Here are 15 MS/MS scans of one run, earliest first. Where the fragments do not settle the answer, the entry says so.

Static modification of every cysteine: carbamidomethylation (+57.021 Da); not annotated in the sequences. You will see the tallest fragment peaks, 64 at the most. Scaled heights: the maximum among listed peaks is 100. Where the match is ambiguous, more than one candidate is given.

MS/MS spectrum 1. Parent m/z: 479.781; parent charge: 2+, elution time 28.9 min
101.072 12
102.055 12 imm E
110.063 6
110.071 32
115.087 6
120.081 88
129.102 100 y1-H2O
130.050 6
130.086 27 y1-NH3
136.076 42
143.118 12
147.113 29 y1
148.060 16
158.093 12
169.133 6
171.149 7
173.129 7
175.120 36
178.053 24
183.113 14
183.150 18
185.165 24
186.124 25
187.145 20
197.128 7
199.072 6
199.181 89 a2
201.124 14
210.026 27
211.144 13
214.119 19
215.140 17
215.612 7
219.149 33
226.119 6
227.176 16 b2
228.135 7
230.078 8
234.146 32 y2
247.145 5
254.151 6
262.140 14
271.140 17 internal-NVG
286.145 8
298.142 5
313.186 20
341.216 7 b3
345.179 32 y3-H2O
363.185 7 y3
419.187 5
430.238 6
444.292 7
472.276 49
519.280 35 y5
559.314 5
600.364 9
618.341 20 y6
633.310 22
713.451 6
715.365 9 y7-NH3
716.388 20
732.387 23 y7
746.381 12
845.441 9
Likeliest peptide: LLNVGVESK (99%)

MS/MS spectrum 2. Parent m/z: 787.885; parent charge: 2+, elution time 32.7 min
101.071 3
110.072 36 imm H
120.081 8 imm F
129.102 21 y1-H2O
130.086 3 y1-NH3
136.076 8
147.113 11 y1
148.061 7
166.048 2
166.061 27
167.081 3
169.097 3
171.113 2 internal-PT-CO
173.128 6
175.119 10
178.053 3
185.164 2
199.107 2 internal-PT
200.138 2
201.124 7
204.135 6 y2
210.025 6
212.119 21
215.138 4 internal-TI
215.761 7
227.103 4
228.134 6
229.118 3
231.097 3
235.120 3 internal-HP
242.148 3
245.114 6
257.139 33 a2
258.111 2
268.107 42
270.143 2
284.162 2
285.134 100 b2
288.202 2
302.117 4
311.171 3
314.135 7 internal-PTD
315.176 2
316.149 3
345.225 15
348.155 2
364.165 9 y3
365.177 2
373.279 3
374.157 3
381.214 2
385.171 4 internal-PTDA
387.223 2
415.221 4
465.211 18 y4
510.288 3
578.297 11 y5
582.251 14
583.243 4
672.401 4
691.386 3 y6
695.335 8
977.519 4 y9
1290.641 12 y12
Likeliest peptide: FHPTDANTIITCGK (99%)

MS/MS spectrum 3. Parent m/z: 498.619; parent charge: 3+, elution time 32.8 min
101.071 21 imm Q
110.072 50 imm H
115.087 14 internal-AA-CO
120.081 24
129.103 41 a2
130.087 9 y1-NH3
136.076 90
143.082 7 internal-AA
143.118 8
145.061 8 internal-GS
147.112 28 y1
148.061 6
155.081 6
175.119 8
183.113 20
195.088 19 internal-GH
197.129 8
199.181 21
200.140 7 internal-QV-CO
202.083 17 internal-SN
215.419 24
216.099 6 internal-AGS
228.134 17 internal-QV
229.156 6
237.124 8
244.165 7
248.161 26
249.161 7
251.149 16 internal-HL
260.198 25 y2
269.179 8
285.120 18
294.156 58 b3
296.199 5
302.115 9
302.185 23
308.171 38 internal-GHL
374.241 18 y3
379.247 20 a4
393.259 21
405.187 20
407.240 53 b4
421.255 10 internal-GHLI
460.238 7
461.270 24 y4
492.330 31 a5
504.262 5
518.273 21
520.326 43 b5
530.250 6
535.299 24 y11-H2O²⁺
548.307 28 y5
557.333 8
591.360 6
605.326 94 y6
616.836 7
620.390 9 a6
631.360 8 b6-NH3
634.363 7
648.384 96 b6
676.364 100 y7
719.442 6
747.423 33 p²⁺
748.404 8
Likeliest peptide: VGHLIQVAAGSSNLK (99%)

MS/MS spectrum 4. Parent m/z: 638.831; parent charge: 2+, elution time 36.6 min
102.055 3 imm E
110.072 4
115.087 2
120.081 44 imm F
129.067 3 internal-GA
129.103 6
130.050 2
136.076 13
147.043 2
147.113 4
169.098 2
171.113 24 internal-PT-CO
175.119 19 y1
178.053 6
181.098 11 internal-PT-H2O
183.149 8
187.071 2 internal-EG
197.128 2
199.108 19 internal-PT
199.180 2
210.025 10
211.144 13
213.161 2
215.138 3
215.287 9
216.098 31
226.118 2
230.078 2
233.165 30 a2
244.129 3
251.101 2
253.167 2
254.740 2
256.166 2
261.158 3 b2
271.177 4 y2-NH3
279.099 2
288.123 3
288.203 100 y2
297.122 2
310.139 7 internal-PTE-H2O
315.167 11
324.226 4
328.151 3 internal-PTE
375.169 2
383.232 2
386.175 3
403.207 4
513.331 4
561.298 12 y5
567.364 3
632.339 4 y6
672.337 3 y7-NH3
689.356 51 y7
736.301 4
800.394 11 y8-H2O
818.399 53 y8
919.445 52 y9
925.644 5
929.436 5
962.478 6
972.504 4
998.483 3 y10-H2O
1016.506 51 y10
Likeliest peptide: IFPTEGAGTDLR (99%)

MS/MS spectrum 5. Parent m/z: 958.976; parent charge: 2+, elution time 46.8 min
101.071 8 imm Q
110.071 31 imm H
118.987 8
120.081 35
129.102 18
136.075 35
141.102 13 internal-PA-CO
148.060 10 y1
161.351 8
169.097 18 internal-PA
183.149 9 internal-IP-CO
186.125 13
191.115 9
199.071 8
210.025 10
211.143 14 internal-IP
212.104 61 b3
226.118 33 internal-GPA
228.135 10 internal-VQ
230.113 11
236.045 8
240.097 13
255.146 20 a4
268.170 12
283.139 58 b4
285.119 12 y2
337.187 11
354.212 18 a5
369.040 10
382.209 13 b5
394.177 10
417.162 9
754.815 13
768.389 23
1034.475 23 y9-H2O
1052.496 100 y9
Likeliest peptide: GGPAVQQNIPSNLLQDHE (90%)

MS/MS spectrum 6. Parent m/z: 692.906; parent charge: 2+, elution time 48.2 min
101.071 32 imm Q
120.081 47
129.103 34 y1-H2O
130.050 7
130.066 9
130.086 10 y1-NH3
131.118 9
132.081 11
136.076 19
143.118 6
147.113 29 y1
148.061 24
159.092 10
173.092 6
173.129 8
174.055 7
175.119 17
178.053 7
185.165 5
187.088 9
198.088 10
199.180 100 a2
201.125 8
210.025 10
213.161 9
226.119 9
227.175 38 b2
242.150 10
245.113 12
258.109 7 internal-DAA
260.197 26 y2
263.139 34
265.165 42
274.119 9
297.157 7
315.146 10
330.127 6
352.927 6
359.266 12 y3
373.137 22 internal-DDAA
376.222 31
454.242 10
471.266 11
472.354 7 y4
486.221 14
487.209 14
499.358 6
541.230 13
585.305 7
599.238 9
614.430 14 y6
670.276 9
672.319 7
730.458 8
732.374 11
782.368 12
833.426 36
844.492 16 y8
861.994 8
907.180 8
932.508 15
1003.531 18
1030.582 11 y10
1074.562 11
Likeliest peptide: ILQSVDDAAIVIK (99%)

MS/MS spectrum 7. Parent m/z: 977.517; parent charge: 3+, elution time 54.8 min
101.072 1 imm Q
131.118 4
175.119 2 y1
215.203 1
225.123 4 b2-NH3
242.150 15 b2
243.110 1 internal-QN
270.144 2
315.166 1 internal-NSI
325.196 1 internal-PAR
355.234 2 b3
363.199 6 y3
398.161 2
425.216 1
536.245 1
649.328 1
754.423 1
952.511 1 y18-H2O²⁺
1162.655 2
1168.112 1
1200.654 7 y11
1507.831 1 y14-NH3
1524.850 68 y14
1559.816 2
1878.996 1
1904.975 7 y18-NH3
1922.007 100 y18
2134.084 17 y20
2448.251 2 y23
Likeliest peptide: LQLQNSIPDPQGDPARPVAILTQDTSR (90%)

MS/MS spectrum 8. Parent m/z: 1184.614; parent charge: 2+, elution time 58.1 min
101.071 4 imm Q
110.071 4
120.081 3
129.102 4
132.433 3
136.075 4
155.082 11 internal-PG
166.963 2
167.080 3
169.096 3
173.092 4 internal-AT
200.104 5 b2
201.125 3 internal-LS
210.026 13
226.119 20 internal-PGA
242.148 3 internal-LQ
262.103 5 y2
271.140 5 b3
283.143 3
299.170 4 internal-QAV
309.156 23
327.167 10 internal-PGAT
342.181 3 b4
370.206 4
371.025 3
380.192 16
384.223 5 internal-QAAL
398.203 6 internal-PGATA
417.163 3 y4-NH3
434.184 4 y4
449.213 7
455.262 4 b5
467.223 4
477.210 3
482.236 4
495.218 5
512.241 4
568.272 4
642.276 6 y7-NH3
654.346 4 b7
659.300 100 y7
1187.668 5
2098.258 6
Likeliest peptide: AQAALQAVSAVQSGNLSLPGATANE (90%)

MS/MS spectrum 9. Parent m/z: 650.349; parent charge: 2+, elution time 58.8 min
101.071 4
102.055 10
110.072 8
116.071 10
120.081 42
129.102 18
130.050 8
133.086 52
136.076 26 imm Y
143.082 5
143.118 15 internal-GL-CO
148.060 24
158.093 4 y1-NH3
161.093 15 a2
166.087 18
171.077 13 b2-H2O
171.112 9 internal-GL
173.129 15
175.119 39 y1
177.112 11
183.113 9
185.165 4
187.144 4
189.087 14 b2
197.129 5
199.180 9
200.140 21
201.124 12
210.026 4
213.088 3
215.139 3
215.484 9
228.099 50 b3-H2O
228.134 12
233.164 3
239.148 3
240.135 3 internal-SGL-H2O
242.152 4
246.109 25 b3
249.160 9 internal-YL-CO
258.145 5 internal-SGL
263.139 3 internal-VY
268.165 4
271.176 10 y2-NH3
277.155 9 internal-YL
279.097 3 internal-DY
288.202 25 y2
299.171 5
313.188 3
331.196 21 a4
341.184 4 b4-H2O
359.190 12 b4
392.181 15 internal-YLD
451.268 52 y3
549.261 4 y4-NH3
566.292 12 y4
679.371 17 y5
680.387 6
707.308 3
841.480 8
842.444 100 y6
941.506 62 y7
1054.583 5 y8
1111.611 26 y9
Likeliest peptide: TSGLVYLDYIR (99%)

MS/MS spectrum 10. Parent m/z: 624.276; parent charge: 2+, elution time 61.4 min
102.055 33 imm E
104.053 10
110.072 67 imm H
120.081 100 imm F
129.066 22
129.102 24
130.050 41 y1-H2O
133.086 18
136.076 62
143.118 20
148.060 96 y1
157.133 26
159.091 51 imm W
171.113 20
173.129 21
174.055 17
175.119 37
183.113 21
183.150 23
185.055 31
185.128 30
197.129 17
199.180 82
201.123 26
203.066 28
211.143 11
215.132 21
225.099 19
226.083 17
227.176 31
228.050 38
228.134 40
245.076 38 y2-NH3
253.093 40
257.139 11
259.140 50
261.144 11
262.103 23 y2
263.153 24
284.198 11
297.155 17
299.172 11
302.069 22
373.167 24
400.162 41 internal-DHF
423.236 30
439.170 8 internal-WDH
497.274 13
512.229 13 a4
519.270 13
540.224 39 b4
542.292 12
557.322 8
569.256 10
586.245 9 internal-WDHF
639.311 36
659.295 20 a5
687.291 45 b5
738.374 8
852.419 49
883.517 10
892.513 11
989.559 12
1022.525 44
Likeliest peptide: TWDHFWLNE (98%)

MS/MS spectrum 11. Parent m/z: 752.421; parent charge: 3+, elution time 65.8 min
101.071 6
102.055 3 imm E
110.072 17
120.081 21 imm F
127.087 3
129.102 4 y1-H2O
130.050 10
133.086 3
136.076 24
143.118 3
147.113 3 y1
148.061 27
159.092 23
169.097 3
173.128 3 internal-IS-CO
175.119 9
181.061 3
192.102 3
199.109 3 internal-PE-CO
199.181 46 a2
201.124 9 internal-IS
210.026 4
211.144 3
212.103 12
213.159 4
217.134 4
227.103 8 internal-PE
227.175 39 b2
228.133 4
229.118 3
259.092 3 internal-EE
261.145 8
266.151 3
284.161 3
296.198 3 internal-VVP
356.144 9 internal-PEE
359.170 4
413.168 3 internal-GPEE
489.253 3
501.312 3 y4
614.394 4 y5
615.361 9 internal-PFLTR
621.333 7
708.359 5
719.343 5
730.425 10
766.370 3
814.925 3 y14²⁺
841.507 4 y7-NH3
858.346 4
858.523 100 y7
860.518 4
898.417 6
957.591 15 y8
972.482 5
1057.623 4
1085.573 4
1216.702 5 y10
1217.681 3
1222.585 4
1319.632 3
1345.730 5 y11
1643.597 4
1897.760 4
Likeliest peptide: LLISTVGPEECVVPFLTRPK (90%)

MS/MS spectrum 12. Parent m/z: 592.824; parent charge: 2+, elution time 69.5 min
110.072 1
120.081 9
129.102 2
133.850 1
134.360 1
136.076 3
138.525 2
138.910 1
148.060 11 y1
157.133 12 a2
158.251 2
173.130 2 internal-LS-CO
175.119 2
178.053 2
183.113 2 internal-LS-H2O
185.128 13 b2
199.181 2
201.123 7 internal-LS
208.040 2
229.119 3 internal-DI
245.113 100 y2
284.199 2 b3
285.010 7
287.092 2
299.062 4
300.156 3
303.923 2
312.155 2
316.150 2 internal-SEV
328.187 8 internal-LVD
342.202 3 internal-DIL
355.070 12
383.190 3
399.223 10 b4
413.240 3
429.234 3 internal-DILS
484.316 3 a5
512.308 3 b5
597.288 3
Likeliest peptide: ALVDILSEVPE (99%)

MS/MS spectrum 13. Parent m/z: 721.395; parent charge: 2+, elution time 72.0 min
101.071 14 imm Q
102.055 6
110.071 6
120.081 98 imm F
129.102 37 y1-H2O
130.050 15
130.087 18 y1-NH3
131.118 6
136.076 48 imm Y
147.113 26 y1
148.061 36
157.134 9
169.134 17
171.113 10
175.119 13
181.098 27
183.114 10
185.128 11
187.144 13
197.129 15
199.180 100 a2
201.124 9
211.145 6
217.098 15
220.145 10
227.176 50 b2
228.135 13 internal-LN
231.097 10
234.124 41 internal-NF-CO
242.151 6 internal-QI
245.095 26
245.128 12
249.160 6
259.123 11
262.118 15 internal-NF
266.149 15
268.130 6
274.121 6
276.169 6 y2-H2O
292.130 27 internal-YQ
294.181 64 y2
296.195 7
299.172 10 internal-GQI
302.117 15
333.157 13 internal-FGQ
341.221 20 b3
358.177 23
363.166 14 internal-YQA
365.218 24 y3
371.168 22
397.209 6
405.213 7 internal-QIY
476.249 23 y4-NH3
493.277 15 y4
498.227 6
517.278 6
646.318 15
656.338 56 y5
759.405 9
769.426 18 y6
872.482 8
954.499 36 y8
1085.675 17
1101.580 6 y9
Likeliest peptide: LLNFGQIYQAFK (99%)

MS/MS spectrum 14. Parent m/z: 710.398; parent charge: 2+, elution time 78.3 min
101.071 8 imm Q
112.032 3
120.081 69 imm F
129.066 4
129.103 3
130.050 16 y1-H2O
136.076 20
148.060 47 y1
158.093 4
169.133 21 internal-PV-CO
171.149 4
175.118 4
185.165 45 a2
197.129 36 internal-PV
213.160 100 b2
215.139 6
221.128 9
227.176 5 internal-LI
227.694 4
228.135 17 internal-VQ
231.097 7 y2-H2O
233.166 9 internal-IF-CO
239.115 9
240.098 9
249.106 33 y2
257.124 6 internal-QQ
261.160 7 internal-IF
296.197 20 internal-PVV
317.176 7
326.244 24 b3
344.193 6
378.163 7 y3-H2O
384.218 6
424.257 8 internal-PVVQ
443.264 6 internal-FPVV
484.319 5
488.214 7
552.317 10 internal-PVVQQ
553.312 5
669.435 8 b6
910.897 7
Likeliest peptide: VLIFPVVQQFTE (80%); or something unlisted (20%)

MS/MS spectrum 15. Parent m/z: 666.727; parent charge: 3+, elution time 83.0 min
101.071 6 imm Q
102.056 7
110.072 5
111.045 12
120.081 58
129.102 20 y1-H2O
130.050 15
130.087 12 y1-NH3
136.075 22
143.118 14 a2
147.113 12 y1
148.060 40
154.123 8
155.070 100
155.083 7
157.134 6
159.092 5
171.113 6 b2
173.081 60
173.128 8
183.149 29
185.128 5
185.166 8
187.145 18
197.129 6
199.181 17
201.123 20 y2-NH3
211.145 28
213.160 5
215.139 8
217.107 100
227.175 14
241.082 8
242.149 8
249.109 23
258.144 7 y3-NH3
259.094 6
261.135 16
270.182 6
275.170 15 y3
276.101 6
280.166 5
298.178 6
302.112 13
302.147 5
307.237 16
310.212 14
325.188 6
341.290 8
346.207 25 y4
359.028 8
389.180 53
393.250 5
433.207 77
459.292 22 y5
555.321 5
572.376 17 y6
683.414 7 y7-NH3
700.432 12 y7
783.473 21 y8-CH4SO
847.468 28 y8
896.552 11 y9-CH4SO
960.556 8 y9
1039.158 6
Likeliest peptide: LGISPIVTSGLIM(ox)QLLAGAK (90%)

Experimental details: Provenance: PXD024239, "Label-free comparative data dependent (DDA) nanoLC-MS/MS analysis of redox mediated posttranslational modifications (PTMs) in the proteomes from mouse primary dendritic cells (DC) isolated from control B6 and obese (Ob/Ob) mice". Material from Mus musculus was analysed. The study asks whether obesity and type 2 diabetes-like metabolic conditions increase glycation, glycoxidation and carbonylation of proteins in antigen presenting cells. Dendritic cells were isolated from leptin-deficient Ob/Ob mice and age-matched C57BL/6 controls in biological triplicates, and label-free bottom-up proteomics mapped redox-mediated post-translational modifications. Proteins were cut into peptides with trypsin. Data acquired on Q Exactive HF.